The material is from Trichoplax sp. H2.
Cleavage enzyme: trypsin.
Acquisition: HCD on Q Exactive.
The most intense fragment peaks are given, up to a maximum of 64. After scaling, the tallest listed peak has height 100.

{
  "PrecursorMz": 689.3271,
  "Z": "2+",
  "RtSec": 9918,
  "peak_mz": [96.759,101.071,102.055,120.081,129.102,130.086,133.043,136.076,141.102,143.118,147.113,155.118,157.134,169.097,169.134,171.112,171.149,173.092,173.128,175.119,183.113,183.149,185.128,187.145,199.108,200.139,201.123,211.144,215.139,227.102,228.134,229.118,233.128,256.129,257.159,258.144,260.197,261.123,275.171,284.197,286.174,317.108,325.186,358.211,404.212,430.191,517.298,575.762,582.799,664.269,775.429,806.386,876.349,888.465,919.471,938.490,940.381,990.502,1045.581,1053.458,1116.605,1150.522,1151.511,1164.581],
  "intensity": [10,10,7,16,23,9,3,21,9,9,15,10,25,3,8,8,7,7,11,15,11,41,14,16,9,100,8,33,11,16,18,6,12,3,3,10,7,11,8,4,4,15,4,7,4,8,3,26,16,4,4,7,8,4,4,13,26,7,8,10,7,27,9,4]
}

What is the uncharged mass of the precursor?
That works out to 1376.640 Da: (m/z − 1.00728) × 2.

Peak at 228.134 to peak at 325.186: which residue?
The distance between the peaks is 97.052, which fits the residue mass of proline (P), 97.053.

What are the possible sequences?
NIPLFENC(cam)DQK, probability 0.99

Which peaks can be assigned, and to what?
200.14: a2
1150.52: y9
575.76: y9++
940.38: y7
129.10: y1-H2O
228.13: b2
120.08: F immonium
147.11: y1
101.07: Q immonium
258.14: y2-NH3
1053.46: y8
130.09: y1-NH3
275.17: y2
358.21: internal PLF
102.06: E immonium
664.27: y5
325.19: b3
133.04: C(cam) immonium
257.16: y2-H2O